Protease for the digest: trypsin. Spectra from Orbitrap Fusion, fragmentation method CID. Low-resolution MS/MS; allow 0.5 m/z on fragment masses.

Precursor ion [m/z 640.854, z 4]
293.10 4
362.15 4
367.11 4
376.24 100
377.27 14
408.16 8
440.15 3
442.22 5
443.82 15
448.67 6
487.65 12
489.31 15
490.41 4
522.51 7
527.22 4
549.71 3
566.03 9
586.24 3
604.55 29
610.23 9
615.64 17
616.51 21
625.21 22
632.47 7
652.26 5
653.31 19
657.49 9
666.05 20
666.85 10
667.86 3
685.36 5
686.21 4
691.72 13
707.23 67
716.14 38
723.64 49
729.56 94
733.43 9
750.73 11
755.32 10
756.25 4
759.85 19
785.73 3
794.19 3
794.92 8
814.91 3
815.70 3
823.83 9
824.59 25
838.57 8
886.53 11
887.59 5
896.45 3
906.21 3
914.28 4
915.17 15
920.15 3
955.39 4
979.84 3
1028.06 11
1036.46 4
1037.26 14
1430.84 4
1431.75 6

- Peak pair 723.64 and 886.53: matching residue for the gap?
  A gap of 162.89 fits tyrosine (Y), residue mass 163.06.

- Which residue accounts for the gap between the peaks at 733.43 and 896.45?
  The gap is 163.02, which matches tyrosine (Y), residue mass 163.06.

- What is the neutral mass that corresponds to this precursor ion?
  Evaluating 4 × (m/z − 1.00728) gives 2559.387 Da.

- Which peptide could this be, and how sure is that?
  [+229.1629]-VLPLAYSQETVSFYEDLK[+229.1629] - 0.99

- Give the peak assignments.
  376.24: y1 | 707.23: b11-H2O²⁺ | 723.64: b5 | 716.14: b11²⁺ | 604.55: y3 | 666.05: y9²⁺ | 759.85: b12²⁺ | 615.64: b9²⁺ or y8²⁺ | 443.82: b6²⁺ | 489.31: y2 | 377.27: y1 13C | 886.53: b6 | 657.49: b10-H2O²⁺ or y9-NH3²⁺ | 733.43: y4 | 823.83: b13-H2O²⁺ | 566.03: y7²⁺ | 448.67: y5²⁺ | 442.22: b2 | 887.59: b6 13C | 1430.84: b11 | 367.11: y4²⁺ | 490.41: y2 13C | 1036.46: b16²⁺ | 896.45: y5

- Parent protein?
  Multiple inositol polyphosphate phosphatase 1 (MINPP1, Q9UNW1), residues 442 to 459.

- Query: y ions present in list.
  y1, y2, y3, y4, y5, y7 and y9.

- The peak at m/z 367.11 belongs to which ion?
  At m/z 367.11: y4²⁺, corresponding to the last 4 residues (EDLK), charge 2+.

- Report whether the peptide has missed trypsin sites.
  Missed cleavages: none.